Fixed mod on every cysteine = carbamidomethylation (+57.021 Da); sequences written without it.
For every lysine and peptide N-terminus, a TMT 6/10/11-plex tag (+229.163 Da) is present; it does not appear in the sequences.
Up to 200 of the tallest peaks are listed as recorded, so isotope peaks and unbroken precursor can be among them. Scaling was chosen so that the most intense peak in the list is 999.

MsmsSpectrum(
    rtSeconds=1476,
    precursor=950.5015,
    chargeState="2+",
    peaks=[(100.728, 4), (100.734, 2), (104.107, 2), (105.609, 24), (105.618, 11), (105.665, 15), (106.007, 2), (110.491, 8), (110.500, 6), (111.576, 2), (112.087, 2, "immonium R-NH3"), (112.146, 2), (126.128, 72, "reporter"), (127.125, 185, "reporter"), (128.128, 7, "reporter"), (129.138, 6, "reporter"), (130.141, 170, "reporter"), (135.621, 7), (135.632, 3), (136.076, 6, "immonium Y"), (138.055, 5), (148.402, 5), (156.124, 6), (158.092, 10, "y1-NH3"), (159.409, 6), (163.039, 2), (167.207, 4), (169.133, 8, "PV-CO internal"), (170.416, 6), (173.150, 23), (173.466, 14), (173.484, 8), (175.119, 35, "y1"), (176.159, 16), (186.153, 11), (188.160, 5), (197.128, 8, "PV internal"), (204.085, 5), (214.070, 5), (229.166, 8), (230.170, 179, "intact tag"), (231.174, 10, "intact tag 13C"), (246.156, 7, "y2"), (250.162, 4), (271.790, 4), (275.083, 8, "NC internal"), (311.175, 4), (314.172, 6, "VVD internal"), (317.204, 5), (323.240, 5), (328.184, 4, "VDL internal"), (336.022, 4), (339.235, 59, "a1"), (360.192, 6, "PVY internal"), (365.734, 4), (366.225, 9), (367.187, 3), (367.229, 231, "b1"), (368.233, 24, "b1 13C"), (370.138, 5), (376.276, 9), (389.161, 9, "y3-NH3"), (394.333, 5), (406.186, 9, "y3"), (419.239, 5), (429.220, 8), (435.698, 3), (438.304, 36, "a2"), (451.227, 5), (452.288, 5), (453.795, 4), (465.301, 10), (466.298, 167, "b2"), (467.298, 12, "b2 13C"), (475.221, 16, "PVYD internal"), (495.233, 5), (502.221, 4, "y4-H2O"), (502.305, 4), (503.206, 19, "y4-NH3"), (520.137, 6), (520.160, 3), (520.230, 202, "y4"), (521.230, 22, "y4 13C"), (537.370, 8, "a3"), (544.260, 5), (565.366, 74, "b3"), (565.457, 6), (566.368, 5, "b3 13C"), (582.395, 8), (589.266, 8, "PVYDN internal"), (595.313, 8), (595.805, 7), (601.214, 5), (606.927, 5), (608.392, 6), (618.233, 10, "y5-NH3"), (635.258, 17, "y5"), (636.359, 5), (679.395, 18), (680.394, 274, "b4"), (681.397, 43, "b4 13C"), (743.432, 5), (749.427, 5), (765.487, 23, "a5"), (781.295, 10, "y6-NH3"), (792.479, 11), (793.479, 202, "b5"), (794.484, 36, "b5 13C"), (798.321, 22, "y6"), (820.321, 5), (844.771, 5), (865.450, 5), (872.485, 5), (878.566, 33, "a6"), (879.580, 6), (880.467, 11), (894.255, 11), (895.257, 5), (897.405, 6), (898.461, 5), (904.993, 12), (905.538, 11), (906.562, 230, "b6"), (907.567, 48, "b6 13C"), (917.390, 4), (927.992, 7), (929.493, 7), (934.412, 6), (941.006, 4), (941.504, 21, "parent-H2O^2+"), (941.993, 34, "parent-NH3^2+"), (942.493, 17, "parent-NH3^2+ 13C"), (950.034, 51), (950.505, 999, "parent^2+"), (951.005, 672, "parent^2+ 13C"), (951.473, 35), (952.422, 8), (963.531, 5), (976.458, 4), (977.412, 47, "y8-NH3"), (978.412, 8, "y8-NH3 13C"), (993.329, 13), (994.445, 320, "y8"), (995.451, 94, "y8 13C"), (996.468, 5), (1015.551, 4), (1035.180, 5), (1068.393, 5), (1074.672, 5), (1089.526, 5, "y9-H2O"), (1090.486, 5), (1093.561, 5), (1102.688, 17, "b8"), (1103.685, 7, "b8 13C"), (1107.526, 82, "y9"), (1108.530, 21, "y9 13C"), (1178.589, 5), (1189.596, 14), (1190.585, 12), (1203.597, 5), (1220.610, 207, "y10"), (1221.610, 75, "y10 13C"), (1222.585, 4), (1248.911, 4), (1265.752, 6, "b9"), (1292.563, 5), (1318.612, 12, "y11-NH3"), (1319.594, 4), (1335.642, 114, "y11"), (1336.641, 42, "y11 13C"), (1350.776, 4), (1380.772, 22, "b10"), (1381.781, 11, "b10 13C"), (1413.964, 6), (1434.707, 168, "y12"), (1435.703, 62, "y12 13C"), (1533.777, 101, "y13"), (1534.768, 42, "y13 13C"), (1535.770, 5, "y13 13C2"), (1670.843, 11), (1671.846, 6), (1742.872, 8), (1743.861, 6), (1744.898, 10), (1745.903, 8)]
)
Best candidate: HVVDLIPVYDNCAR
How sure: secure
PTMs: only the fixed ones | Precursor error: +0.5 ppm | Intensity explained: 88% | Backbone bonds with an ion: 12 of 13 | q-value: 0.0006 | From protein: Fungal lipase-type domain-containing protein (CHLRE_09g399400v5, A0A2K3DCY5) | Position in protein: 889-902 | Taxon: Chlamydomonas reinhardtii | Neutral mass: 1898.988 Da | Residues the ladder does not order: P7-V8

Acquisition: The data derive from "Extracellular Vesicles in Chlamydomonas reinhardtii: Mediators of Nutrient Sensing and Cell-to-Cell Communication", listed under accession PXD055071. Source organism: Chlamydomonas reinhardtii. Conditions of this sample: material: extracellular vesicles from culture medium. The proteins were cleaved with trypsin. MS instrument: Orbitrap Fusion | fragmentation: HCD.